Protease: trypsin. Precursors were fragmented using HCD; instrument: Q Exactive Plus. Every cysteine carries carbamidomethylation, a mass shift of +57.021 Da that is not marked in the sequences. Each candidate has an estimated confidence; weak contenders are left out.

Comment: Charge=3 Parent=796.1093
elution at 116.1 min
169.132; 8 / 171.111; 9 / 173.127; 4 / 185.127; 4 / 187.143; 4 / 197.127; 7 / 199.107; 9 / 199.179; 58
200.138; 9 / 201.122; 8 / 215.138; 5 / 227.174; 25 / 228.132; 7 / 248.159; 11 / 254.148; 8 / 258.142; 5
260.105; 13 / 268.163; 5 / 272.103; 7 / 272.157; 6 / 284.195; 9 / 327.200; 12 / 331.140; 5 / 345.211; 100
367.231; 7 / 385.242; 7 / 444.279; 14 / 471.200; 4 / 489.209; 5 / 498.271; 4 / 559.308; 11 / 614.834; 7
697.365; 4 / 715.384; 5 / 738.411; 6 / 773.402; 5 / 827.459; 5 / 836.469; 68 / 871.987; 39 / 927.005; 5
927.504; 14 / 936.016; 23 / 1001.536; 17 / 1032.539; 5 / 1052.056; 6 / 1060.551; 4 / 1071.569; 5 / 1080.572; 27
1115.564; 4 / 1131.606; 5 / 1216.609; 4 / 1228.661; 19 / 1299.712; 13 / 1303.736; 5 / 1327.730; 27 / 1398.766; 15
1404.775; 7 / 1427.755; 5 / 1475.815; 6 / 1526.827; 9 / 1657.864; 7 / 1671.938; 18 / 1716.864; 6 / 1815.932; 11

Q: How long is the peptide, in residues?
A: A total of 22 residues.

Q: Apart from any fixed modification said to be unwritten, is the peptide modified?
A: No modifications to list.

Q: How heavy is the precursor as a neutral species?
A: 2385.306 Da. Working: subtract the proton mass 1.00728 from the m/z, then multiply by 3.

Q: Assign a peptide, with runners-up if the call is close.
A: LLGTMQAPVATFVRTLNEVPTK
Estimated confidence: high

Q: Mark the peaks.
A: 169.13 (int. PV-CO), 171.11 (int. LG), 187.14 (int. TL-CO), 197.13 (int. PV), 199.11 (int. PT), 199.18 (a2), 215.14 (int. TL), 227.17 (b2), 248.16 (y2), 254.15 (int. LGT-H2O), 260.11 (int. MQ), 268.16 (int. APV), 272.16 (int. LGT), 284.20 (b3), 327.20 (y3-H2O), 331.14 (int. MQA), 345.21 (y3), 367.23 (b4-H2O), 385.24 (b4), 444.28 (y4), 498.27 (b5-H2O), 697.37 (b7-H2O), 738.41 (y13²⁺), 827.46 (y15-H2O²⁺), 836.47 (y15²⁺), 871.99 (y16²⁺), 927.01 (y17-H2O²⁺), 927.50 (y17-NH3²⁺), 936.02 (y17²⁺), 1001.54 (y18²⁺), 1052.06 (y19²⁺), 1071.57 (y20-H2O²⁺), 1080.57 (y20²⁺), 1303.74 (y11), 1404.78 (y12), 1475.82 (y13), 1671.94 (y15)
Probably mixed in: NLFTGWVDVPLSDK (2+), giving 228.13 (b2), 559.31 (y5), 773.40 (y7), 1115.56 (y10), 1216.61 (y11)